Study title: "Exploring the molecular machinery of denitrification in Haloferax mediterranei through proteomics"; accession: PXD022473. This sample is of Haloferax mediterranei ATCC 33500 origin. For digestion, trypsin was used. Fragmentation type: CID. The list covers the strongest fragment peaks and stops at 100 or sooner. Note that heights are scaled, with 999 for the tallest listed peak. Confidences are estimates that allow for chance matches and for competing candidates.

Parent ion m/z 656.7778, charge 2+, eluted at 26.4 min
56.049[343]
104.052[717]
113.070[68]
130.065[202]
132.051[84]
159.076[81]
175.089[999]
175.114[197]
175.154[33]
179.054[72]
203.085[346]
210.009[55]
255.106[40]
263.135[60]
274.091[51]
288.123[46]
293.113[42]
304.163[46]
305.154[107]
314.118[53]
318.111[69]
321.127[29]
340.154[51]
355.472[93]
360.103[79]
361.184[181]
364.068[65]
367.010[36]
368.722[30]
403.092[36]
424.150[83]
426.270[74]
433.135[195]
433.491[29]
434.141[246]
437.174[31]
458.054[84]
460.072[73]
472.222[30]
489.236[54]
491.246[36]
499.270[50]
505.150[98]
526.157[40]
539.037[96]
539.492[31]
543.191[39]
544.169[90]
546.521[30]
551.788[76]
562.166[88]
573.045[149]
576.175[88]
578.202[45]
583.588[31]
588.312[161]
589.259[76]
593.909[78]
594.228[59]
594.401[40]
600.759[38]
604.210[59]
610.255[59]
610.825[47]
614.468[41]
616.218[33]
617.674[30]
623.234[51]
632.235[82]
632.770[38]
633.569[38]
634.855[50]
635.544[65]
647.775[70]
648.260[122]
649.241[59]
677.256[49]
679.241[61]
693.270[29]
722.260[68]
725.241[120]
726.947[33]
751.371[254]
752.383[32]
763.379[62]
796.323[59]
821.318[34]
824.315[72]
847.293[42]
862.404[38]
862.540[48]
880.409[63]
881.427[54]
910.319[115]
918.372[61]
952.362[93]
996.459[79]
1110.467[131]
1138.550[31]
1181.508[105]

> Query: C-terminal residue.
Arginine, R.

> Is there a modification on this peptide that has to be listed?
No modifications to list.

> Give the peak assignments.
y2 +ER at 304.163 | y3 +G at 361.184 | y4 +Q at 489.236 | y5 +V at 588.312 | y6 +Y at 751.371 | y7 +E at 880.409 | y9 +DD at 1110.467 | y10 +A at 1181.508 | b2 +MA at 203.085 | b3 +D at 318.111 | b4 +D at 433.135 | b6 +EY at 725.241 | b7 +V at 824.315 | b8 +Q at 952.362 | y4-NH3 at 472.222 | y7-H2O at 862.404 | b5-H2O at 544.169 | a2 at 175.089 | precursor-H2O^2 at 647.775 | precursor-NH3^2 at 648.260 | int. EY at 293.113 | int. DDE at 360.103 | imm. M at 104.052

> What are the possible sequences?
1) MADDEYVQGER (very high, 99%)

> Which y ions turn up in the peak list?
y2, y3, y4, y5, y6, y7, y9 and y10.

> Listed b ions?
b2, b3, b4, b6, b7 and b8.